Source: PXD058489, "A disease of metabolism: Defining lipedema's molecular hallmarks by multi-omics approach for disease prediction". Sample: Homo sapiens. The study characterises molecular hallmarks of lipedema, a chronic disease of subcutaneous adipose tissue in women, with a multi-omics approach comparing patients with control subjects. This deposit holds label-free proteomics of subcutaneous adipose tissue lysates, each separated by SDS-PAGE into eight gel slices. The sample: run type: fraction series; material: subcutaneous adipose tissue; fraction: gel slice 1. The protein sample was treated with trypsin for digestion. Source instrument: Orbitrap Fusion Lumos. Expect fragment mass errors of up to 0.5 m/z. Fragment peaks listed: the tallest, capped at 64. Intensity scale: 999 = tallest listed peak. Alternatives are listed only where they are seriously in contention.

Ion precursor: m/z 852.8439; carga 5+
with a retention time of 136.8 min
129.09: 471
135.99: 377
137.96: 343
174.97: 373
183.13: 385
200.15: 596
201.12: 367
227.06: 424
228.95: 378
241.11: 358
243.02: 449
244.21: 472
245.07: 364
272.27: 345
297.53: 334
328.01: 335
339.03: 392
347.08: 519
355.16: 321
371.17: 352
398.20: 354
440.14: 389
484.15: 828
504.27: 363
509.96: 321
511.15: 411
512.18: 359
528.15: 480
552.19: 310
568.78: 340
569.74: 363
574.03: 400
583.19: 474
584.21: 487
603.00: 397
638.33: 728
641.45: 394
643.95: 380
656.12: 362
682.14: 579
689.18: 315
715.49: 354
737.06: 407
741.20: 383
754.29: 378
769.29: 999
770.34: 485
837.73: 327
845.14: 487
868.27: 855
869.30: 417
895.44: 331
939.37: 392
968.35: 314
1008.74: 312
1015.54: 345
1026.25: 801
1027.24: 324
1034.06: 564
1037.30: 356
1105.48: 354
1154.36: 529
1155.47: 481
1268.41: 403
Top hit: KLLVDSLPPSTKPFQEAQSELNQAAADLNQSAGEVVHATR [0.90]
Modified residues: none | Calculated mass: 4259.1822 Da | Matched intensity: 36% | Bond coverage: 15 of 39 | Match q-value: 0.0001 | Source protein: Talin-2 (TLN2, Q9Y4G6) | Protein's organism: Homo sapiens | Precursor neutral mass: 4259.183 Da
Fragment ions:
174.97,y1
347.08,y3
355.16,b3
484.15,y4
583.19,y5
656.12,b6
682.14,y6
769.29,b7
770.34,b7 isotope
868.27,y8
869.30,y8 isotope
939.37,y9
1026.25,y10
1027.24,y10 isotope
1034.06,b19(2+)
1037.30,y29(3+)
1154.36,y11
1155.47,y11 isotope
1268.41,y12